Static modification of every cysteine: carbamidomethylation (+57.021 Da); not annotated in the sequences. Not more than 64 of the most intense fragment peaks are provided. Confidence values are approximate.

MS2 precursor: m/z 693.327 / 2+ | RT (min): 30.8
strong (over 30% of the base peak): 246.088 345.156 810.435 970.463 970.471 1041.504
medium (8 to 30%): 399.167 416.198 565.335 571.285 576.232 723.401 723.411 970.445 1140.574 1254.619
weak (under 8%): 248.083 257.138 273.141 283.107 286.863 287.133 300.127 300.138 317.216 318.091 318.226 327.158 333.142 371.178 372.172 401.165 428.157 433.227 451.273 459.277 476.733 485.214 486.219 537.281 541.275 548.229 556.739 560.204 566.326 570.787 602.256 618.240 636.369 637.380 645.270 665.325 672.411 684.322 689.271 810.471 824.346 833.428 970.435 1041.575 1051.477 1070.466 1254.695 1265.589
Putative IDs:
- MNVACSSATFGIK, 99%
Modified residues: only the fixed ones
Molecular formula: C58H96N16O19S2
Explained intensity: 63%
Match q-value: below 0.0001
Protein's organism: Caulobacter vibrioides
Measured neutral mass: 1384.639 Da
Peaks accounted for:
m/z 317.216: y(3)
m/z 565.335: y(5)
m/z 636.369: y(6)
m/z 723.401: y(7)
m/z 810.435: y(8)
m/z 970.463: y(9)
m/z 1041.504: y(10)
m/z 1140.574: y(11)
m/z 570.787: y(11)++
m/z 1254.619: y(12)
m/z 246.088: b(2)
m/z 345.156: b(3)
m/z 416.198: b(4)
m/z 576.232: b(5)
m/z 476.733: y(9)-H2O++
m/z 399.167: b(4)-NH3
m/z 548.229: a(5)
m/z 684.322: parent-H2O++

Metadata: Sampled organism(s): Caulobacter vibrioides NA1000. Recorded for this sample: strain: NA1000; medium: PYE. The proteins underwent trypsin digestion. The spectra were recorded on timsTOF Pro.